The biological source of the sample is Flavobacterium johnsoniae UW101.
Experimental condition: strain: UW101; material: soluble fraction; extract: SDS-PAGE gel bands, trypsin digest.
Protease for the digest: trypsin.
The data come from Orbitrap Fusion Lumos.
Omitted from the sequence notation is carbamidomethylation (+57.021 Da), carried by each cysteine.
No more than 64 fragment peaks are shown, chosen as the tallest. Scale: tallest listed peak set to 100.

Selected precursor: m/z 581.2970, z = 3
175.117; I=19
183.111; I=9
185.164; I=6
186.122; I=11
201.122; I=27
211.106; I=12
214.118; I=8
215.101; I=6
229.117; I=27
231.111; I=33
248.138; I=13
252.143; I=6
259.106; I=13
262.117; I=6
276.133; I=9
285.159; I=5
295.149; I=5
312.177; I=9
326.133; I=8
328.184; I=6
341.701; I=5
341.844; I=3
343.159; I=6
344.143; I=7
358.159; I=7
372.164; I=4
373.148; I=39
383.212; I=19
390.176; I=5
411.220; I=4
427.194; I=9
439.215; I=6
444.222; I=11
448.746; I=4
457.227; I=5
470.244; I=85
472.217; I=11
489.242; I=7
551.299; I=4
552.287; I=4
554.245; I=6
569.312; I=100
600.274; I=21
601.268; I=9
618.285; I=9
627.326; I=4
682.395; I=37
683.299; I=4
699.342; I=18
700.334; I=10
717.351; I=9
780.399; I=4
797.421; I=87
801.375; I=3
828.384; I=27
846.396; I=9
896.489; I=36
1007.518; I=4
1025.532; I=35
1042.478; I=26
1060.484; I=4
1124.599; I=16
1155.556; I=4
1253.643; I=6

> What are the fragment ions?
  175.117 y1 +R
  312.177 y2 +H
  383.212 y3 +A
  470.244 y4 +S
  569.312 y5 +V
  285.159 y5²⁺
  682.395 y6 +I
  341.701 y6²⁺
  797.421 y7 +D
  896.489 y8 +V
  448.746 y8²⁺
  1025.532 y9 +E
  1124.599 y10 +V
  1253.643 y11 +E
  627.326 y11²⁺
  276.133 b2 +QF
  390.176 b3 +N
  489.242 b4 +V
  618.285 b5 +E
  717.351 b6 +V
  846.396 b7 +E
  1060.484 b9 +VD
  295.149 y2-NH3
  551.299 y5-H2O
  552.287 y5-NH3
  780.399 y7-NH3
  1007.518 y9-H2O
  259.106 b2-NH3
  372.164 b3-H2O
  373.148 b3-NH3
  472.217 b4-NH3
  600.274 b5-H2O
  699.342 b6-H2O
  828.384 b7-H2O
  1042.478 b9-H2O
  1155.556 b10-H2O
  248.138 a2
  186.122 int. NV-CO
  201.122 int. VE-CO
  211.106 int. VE-H2O
  214.118 int. NV
  215.101 int. VD
  229.117 int. VE
  262.117 int. FN
  326.133 int. EVD-H2O
  328.184 int. VEV
  343.159 int. NVE
  344.143 int. EVD
  358.159 int. EVE
  457.227 int. VEVE

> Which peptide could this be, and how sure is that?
{"QFNVEVEVDIVSAHR": 0.99}